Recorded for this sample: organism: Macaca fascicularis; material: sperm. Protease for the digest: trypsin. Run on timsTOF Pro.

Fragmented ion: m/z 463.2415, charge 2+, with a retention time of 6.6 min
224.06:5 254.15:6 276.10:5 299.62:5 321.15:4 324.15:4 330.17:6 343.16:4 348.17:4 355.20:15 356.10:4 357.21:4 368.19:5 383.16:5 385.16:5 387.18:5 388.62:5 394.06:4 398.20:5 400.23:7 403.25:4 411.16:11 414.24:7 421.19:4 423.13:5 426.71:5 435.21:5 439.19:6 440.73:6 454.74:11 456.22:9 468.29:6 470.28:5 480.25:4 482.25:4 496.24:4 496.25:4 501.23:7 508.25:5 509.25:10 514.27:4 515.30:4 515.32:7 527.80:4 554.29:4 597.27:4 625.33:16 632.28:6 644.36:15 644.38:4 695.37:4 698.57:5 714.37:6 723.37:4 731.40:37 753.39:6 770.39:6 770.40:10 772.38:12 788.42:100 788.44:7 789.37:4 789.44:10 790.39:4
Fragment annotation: 515.32 y4, 644.36 y5, 731.40 y6, 788.42 y7, 411.16 b4, 714.37 y6-NH3, 770.40 y7-H2O, 383.16 a4, 387.18 int(GSEL)
Peptide candidates:
  HGSELNLR - firm, 98%
Modified residues: none
Chemical formula: C38H64N14O13
Theoretical neutral mass: 924.4777 Da
Precursor error: -10.0 ppm
Share of listed intensity explained: 38%
Bond coverage: 4 of 7
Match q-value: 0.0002
Residues the ladder does not order: L5-R8